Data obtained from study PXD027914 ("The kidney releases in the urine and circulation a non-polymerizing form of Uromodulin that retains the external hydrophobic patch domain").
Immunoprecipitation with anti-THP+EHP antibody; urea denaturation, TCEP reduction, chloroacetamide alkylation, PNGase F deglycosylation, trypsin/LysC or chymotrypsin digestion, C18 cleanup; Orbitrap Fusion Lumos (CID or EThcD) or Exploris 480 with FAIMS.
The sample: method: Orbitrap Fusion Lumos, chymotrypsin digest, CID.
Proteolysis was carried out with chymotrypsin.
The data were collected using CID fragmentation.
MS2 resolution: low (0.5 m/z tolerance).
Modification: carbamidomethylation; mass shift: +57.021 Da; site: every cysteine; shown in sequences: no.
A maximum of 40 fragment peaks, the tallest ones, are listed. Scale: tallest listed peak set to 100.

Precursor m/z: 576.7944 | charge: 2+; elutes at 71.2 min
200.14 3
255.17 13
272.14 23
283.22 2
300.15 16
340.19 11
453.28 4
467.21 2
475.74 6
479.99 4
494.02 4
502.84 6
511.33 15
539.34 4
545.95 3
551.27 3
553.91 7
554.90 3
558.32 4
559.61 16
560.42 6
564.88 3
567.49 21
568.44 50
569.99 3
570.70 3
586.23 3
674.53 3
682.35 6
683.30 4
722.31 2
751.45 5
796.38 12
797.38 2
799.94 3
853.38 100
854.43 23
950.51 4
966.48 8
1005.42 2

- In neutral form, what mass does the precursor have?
  1151.574 Da; that is (m/z − 1.00728) times 2.

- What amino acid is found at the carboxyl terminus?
  Leucine or isoleucine (L/I)

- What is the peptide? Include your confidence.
  WLGNDNIHAL
Confidence in the match: 0.99

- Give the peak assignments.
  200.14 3 [?]
255.17 13 [?]
272.14 23 [a_2]
283.22 2 [?]
300.15 16 [b_2]
340.19 11 [y_3]
453.28 4 [?]
467.21 2 [?]
475.74 6 [?]
479.99 4 [?]
494.02 4 [?]
502.84 6 [?]
511.33 15 [b_9^2]
539.34 4 [?]
545.95 3 [?]
551.27 3 [?]
553.91 7 [?]
554.90 3 [?]
558.32 4 [a_5]
559.61 16 [?]
560.42 6 [?]
564.88 3 [?]
567.49 21 [?]
568.44 50 [?]
569.99 3 [?]
570.70 3 [?]
586.23 3 [b_5]
674.53 3 [?]
682.35 6 [?]
683.30 4 [?]
722.31 2 [?]
751.45 5 [?]
796.38 12 [y_7]
797.38 2 [y_7 13C]
799.94 3 [?]
853.38 100 [y_8]
854.43 23 [y_8 13C]
950.51 4 [b_8]
966.48 8 [y_9]
1005.42 2 [?]